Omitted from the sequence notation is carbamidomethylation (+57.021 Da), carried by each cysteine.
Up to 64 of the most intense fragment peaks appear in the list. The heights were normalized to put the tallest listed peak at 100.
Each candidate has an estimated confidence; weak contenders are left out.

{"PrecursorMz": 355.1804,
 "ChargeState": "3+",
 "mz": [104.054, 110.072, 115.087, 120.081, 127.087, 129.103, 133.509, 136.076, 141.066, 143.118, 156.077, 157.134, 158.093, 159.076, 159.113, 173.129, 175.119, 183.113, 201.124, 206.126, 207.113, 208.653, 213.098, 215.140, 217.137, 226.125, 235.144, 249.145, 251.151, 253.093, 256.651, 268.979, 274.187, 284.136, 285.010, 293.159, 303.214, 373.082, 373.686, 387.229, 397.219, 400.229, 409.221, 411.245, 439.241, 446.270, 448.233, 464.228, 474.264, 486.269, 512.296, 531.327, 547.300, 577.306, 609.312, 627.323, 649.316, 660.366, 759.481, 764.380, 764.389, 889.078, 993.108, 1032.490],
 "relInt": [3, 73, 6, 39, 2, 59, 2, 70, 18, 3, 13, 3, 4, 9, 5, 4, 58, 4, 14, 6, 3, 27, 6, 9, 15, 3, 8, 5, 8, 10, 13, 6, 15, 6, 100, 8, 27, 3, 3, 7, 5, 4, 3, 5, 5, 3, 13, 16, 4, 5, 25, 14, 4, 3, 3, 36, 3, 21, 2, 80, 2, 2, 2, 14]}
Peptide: ADLHDTHVR (almost certain)
Modified residues: none; Molecular formula: C44H70N16O15; Calculated monoisotopic mass: 1062.5207 Da; Precursor error: -1.2 ppm; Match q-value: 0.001
Fragment ions: 175.12 y1, 274.19 y2, 411.25 y3, 206.13 y3(2+), 512.30 y4, 256.65 y4(2+), 627.32 y5, 764.38 y6, 439.24 y7(2+), 293.16 y7(3+), 158.09 y1-17, 609.31 y5-18, 373.69 y6-18(2+), 159.08 a2, 110.07 H immonium

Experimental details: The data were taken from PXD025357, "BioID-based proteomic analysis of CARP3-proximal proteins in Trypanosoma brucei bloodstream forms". Species sampled: Trypanosoma brucei. Sample conditions: material: cells; time: bloodstream form. The proteins underwent trypsin digestion. Which instrument? Q Exactive. Fragment peaks have been charge-reduced to 1+ wherever their charge could be determined.